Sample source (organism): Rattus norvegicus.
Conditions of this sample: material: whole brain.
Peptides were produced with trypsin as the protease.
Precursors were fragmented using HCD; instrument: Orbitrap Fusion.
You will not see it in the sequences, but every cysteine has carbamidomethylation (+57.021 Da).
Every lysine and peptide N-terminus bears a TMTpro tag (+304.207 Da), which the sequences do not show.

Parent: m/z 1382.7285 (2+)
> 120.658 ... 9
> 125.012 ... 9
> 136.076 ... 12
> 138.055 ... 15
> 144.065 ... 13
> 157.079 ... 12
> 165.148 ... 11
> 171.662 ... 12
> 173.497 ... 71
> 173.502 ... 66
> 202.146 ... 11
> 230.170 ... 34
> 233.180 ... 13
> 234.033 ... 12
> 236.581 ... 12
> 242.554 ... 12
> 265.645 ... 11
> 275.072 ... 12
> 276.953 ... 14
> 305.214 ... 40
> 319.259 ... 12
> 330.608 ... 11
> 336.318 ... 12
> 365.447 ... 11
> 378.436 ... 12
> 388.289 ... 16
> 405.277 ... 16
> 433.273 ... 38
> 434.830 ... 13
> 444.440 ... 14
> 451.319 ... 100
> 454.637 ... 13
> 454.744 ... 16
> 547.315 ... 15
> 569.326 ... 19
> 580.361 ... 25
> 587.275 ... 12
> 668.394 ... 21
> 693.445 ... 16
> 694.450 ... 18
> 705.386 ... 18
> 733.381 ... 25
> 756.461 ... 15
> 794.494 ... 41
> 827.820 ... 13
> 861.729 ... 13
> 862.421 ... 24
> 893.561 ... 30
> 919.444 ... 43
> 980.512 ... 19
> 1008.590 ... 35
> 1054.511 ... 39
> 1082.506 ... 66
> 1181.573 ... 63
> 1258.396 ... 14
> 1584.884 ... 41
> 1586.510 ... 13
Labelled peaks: y1 451.319, y2 580.361, y3 693.445, y4 794.494, y5 893.561, y6 1008.590, b1 433.273, b2 547.315, b4 733.381, b5 862.421, b6 919.444, b7 1082.506, b8 1181.573, a1 405.277, a4 705.386, a7 1054.511, Y immonium 136.076, intact tag 305.214
Call: QNGEEGYVPTTYIDVTLEK - firm
Calculated monoisotopic mass: 2763.4464 Da
Protein match: Formin-binding protein 1-like (Fnbp1l, Q2HWF0)
Organism: Rattus norvegicus
Precursor neutral mass: 2763.442 Da